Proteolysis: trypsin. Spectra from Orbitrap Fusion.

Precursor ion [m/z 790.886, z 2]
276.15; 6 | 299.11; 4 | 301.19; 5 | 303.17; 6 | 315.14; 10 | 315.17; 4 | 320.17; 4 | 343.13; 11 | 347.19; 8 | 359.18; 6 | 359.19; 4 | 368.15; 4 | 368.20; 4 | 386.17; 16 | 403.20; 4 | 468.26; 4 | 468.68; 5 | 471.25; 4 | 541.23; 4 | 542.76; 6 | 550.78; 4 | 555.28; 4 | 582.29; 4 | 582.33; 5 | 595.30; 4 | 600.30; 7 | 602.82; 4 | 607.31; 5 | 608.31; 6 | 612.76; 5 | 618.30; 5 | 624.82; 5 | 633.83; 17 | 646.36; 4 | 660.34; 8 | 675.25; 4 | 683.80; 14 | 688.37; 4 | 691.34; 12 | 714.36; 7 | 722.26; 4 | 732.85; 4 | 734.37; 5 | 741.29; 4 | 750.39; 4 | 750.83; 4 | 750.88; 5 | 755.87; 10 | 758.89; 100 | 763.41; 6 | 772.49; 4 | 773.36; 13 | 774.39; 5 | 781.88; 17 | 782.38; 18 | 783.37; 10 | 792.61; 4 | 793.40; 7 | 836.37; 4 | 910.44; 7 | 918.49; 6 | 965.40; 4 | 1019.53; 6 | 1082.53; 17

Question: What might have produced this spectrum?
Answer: AQDAITAM[Oxidation]RPYAEK
ID confidence: 99%
Alternative assignments: none found

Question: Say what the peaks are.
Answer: 276.15 y2 +EK, 347.19 y3 +A, 607.31 y5 +PY, 763.41 y6 +R, 910.44 y7 +M[Oxidation], 1082.53 y9 +TA, 633.83 y11^2 +AI, 691.34 y12^2 +D, 386.17 b4, 600.30 b6 +IT, 624.82 y11-H2O^2, 368.15 b4-H2O, 582.29 b6-H2O, 758.89 precursor-CH4SO^2, 781.88 precursor-H2O^2, 782.38 precursor-NH3^2

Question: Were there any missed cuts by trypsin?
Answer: It has none.